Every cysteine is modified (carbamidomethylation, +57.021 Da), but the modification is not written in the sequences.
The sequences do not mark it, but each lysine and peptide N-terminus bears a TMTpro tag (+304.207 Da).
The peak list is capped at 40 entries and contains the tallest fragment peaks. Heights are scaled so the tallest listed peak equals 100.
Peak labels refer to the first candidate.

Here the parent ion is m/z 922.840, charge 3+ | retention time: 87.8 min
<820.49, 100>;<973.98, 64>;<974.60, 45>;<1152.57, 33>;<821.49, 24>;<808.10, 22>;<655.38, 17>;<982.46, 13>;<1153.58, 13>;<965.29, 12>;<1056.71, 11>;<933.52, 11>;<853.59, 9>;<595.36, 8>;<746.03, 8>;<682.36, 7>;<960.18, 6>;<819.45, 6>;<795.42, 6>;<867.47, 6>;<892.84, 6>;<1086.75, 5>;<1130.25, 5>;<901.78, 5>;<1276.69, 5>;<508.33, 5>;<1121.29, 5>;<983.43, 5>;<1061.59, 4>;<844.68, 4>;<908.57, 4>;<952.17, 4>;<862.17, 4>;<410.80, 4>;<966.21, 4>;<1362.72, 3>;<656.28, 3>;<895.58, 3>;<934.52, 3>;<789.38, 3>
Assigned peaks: y5 (820.49), b15++ (973.98), b8 (1152.57), y5 M+1 (821.49), y12++ (808.10), b3 (655.38), b6 (982.46), b8 M+1 (1153.58), y17++ (1056.71), y6 (933.52), b13++ (853.59), y3 (595.36), b11++ (746.03), b10++ (682.36), b5 (867.47), b17++ (1086.75), b18++ (1130.25), y9 (1276.69), y2 (508.33), b6 M+1 (983.43), y7 (1061.59), b14-H2O++ (908.57), y5++ (410.80), b10 (1362.72), b3 M+1 (656.28), y6 M+1 (934.52), b12++ (789.38)
Possible sequences:
1) HNVPDDGLPLQSQQLPQSGK (prob. 0.99)
Calculated monoisotopic mass: 2765.4957 Da; Backbone bonds with an ion: 12 of 19; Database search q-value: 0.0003; Source protein: Tuftelin-interacting protein 11 (TFIP11, Q9UBB9); Protein positions: 289-308; Measured neutral mass: 2765.498 Da

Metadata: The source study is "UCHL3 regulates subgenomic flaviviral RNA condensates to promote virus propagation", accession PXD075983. Source species: Homo sapiens. Sample details: strain: HEK293; material: streptavidin pulldown of cell lysate; extract: biotinylated proteins (BASU proximity labelling, streptavidin enrichment); mixed conditions: ZIKV sfRNA-BoxB or control RNA motif, Zika virus or mock infection. Digestion protease: trypsin. Fragmentation: CID; instrument: Q Exactive HF. Fragment masses are of low resolution, good to about 0.5 m/z.